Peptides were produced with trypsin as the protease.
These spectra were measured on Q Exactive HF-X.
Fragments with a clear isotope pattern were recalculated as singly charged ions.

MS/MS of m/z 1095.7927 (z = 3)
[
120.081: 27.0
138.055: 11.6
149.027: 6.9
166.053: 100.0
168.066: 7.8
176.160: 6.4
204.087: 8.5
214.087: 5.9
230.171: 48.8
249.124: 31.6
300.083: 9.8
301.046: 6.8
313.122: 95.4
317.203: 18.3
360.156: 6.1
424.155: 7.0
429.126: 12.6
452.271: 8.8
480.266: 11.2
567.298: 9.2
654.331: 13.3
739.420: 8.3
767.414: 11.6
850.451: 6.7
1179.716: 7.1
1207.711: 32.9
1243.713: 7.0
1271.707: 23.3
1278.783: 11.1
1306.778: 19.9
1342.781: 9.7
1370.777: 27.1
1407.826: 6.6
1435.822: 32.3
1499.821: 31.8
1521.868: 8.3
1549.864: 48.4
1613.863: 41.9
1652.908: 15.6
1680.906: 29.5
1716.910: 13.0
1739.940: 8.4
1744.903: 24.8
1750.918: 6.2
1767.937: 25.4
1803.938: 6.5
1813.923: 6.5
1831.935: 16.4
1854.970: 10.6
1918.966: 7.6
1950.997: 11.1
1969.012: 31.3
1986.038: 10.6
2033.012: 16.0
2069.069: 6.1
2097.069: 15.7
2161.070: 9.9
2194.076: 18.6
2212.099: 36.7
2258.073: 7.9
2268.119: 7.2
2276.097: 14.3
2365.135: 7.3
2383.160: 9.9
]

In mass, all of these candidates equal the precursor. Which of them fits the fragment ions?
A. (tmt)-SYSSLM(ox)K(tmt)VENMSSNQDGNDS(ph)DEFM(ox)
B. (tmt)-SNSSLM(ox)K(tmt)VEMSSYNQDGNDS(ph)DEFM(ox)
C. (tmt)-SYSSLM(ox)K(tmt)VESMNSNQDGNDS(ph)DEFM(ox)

(A)

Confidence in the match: 99%
Peak assignments: 166.053 y1; 313.122 y2; 230.171 whole tag; 1549.864 b10-CH4SO; 1613.863 b10; 2212.099 b16-CH4SO; 1207.711 b7-CH4SO; 1435.822 b9-CH4SO; 1499.821 b9; 249.124 y2-CH4SO; 1969.012 b14-CH4SO; 1680.906 b11-CH4SO; 1370.777 b8; 120.081 F immonium; 1767.937 b12-CH4SO; 1744.903 b11; 1271.707 b7; 1306.778 b8-CH4SO; 317.203 b1; 1831.935 b12; 2033.012 b14; 2097.069 b15-CH4SO; 2276.097 b16; 654.331 b4; 1716.910 a11; 767.414 b5; 480.266 b2; 1854.970 b13-CH4SO; 2383.160 b18-CH4SO; 2161.070 b15; 1342.781 a8; 567.298 b3; 452.271 a2; 739.420 a5; 2258.073 b16-H2O; 1918.966 b13; 1243.713 a7; 424.155 y3-H2O; 850.451 b6-CH4SO; 1813.923 b12-H2O; 1803.938 a12